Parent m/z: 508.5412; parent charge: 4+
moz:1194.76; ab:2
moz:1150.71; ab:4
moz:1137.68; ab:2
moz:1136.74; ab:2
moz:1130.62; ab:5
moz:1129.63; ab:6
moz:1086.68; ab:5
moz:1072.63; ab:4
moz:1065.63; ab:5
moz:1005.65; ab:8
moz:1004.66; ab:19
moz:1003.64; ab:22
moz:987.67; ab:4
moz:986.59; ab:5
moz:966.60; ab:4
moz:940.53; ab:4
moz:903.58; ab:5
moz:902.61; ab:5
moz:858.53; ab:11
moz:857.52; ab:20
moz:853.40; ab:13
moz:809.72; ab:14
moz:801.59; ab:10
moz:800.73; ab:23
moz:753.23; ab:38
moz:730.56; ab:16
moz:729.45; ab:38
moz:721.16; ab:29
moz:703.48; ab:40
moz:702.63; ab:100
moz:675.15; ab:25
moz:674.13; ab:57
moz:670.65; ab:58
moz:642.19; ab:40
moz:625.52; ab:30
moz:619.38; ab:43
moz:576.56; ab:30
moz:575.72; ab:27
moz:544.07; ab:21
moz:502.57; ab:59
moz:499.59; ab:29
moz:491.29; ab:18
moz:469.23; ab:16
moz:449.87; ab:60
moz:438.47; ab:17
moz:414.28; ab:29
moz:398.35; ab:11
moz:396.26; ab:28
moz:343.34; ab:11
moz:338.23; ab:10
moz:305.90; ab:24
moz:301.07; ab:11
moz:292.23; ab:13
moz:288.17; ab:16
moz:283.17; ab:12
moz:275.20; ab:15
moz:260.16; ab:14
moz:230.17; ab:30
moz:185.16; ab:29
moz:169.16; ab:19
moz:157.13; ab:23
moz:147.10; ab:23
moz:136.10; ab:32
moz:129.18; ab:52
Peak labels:
- 147.10: y(1)
- 275.20: y(2)
- 438.47: y(3)
- 1003.64: y(8)
- 1150.71: y(9)
- 575.72: y(9)++
- 625.52: y(10)++
- 674.13: y(11)++
- 449.87: y(11)+++
- 702.63: y(12)++
- 753.23: y(13)++
- 809.72: y(14)++
- 185.16: b(2)
- 414.28: b(4)
- 343.34: b(7)++
- 129.18: y(1)-H2O
- 986.59: y(8)-NH3
- 396.26: b(4)-H2O
- 157.13: a(2)
- 502.57: y(13)+++ or y(8)++
- 136.10: immonium Y
Proposed sequence: LATQLTGPVM[Oxidation]PVRNVYKK 0.99
PTMs: oxidation on M10
Precursor mass error: +0.5 ppm
Backbone bonds with an ion: 11 of 17
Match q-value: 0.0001
Protein: Large ribosomal subunit protein eL13 (RPL13, P26373)
Position in protein: 146-163

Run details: The sample originates from Homo sapiens. Digestion: trypsin. Peptides were fragmented with HCD and the spectra were recorded on Orbitrap Fusion. MS2 resolution: low (0.5 m/z tolerance).